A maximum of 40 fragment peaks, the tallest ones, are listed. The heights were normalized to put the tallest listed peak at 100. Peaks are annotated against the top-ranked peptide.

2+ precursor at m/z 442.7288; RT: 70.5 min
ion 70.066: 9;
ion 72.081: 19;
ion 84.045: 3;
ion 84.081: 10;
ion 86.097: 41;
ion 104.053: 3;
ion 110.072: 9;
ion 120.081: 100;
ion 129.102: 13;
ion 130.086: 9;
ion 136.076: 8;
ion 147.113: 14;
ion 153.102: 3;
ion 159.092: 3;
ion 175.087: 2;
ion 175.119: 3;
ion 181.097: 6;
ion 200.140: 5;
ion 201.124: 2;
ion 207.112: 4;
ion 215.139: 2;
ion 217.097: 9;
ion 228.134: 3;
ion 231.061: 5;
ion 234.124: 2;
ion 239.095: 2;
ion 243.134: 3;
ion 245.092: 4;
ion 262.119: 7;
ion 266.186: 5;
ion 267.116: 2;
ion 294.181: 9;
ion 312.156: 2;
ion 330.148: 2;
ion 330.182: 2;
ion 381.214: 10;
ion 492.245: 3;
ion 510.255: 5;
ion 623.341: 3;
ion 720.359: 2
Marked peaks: 147.113 (y1) | 294.181 (y2) | 381.214 (y3) | 510.255 (y4) | 623.341 (y5) | 262.119 (b2) | 129.102 (y1-H2O) | 130.086 (y1-NH3) | 492.245 (y4-H2O) | 720.359 (y6-NH3) | 245.092 (b2-NH3) | 234.124 (a2) | 200.140 (internal NI-CO) | 215.139 (internal IE-CO) | 228.134 (internal NI) | 243.134 (internal IE) | 84.045 (imm E-H2O) | 84.081 (imm K-NH3) | 86.097 (imm L/I) | 120.081 (imm F)
Peptide call: FNIESFK (99%)
Modifications: none; Matched intensity: 71%; Backbone bonds with an ion: 5 of 6; Order not fixed by the main ion series: F1-N2

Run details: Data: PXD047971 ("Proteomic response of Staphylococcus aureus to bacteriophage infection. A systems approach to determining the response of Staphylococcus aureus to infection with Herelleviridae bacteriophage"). The sample is from Staphylococcus aureus. The sample: strain: SA191REV (sequence type 239); material: cells; medium: LB. Proteolytic enzyme: trypsin. Spectra from Q Exactive HF.